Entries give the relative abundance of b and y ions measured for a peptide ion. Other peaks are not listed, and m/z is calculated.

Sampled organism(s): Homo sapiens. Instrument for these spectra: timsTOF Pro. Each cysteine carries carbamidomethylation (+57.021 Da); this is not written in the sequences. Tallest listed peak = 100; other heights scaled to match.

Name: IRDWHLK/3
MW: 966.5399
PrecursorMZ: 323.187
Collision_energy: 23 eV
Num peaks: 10
260.197 73 y2
270.192 29 b2
286.153 17 b4^2+
292.171 52 y4^2+
354.682 62 b5^2+
385.219 100 b3
397.256 14 y3
411.224 64 b6^2+
571.299 69 b4
708.358 13 b5

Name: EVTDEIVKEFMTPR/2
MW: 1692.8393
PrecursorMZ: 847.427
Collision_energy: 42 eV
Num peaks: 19
229.118 52 b2
272.172 67 y2
330.166 41 b3
373.219 100 y3
445.193 92 b4
504.260 49 y4
574.235 67 b5
651.328 59 y5
687.320 57 b6
780.371 66 y6
786.388 40 b7
908.466 37 y7
1007.534 64 y8
1043.526 20 b9
1120.618 52 y9
1190.594 8 b10
1249.661 20 y10
1364.688 20 y11
1465.736 20 y12

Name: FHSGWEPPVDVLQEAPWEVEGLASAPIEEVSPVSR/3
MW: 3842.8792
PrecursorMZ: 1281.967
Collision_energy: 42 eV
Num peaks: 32
458.272 76 y4
519.246 56 b9^2+
545.304 41 y5
556.801 73 y10^2+
592.320 42 y11^2+
644.373 27 y6
744.310 95 b6
811.386 37 b14^2+
846.904 77 b15^2+
988.471 50 b17^2+
1037.484 13 b9
1052.992 37 b18^2+
1076.550 63 y20^2+
1102.526 71 b19^2+
1112.068 70 y21^2+
1112.595 31 y10
1167.047 58 b20^2+
1195.558 51 b21^2+
1251.579 33 b11
1252.100 60 b22^2+
1270.664 13 y12
1287.619 76 b23^2+
1331.135 40 b24^2+
1341.701 24 y13
1366.653 100 b25^2+
1454.785 12 y14
1471.722 14 b27^2+
1511.806 27 y15
1640.849 13 y16
1650.298 49 b30^2+
1692.802 24 b15
1693.814 53 b31^2+

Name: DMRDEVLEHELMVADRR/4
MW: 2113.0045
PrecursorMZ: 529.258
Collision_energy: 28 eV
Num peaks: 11
331.220 30 y2
403.176 36 b3
495.263 48 y8^2+
518.203 46 b4
563.793 28 y9^2+
628.314 58 y10^2+
647.245 14 b5
684.317 100 b11^2+
684.856 31 y11^2+
746.314 65 b6
859.398 49 b7

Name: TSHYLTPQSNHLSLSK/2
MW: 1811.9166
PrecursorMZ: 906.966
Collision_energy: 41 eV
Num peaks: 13
326.146 74 b3
434.261 53 y4
489.209 14 b4
602.293 66 b5
684.404 60 y6
703.341 100 b6
798.447 14 y7
1013.537 23 y9
1110.590 52 y10
1211.638 14 y11
1324.722 27 y12
1379.670 32 b12
1487.785 51 y13

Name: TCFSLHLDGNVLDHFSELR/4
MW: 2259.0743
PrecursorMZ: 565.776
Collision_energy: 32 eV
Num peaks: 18
262.086 54 b2
288.203 56 y2
394.706 45 y6^2+
452.220 67 y7^2+
504.278 53 y4
508.762 65 y8^2+
558.296 34 y9^2+
573.256 27 b10^2+
615.317 21 y10^2+
643.828 38 y11^2+
651.346 73 y5
701.341 25 y12^2+
788.405 27 y6
882.955 18 y15^2+
903.432 100 y7
1016.516 9 y8
1115.584 27 y9
1145.504 33 b10

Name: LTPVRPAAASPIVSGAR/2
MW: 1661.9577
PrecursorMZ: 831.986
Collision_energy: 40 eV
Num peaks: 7
411.260 52 b4
567.361 100 b5
602.362 90 y6
786.447 19 y8
928.521 96 y10
964.557 50 b10
1096.611 19 y12

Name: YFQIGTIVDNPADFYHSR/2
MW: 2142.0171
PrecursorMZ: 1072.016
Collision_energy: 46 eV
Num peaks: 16
399.210 46 y3
439.198 24 b3
552.282 100 b4
562.273 24 y4
609.303 48 b5
709.342 22 y5
710.351 22 b6
823.435 57 b7
824.369 22 y6
922.503 93 b8
992.458 43 y8
1037.530 22 b9
1106.501 48 y9
1221.528 22 y10
1320.597 46 y11
1591.750 63 y14

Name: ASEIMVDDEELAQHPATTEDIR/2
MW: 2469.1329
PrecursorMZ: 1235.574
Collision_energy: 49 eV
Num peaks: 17
288.119 100 b3
288.203 25 y2
403.230 24 y3
532.273 56 y4
631.312 40 b6
633.320 66 y5
734.368 47 y6
805.405 56 y7
861.366 11 b8
902.458 92 y8
990.408 13 b9
1039.517 11 y9
1119.451 23 b10
1167.575 11 y10
1303.572 47 b12
1568.690 40 b14
1665.742 29 b15

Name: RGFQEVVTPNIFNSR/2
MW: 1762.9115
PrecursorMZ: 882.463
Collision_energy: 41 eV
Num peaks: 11
376.194 42 y3
523.262 35 y4
618.299 23 b5
717.368 59 b6
816.436 38 b7
847.442 22 y7
917.484 36 b8
948.490 20 y8
1047.558 54 y9
1128.580 33 b10
1146.627 100 y10

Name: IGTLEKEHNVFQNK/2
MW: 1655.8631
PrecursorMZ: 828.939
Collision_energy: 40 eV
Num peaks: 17
261.156 100 y2
272.160 24 b3
385.245 15 b4
389.214 19 y3
514.287 24 b5
536.283 57 y4
635.351 20 y5
749.394 46 y6
771.425 18 b7
886.453 78 y7
908.484 34 b8
1015.496 30 y8
1022.527 9 b9
1121.595 16 b10
1143.591 18 y9
1268.663 29 b11
1385.717 50 y11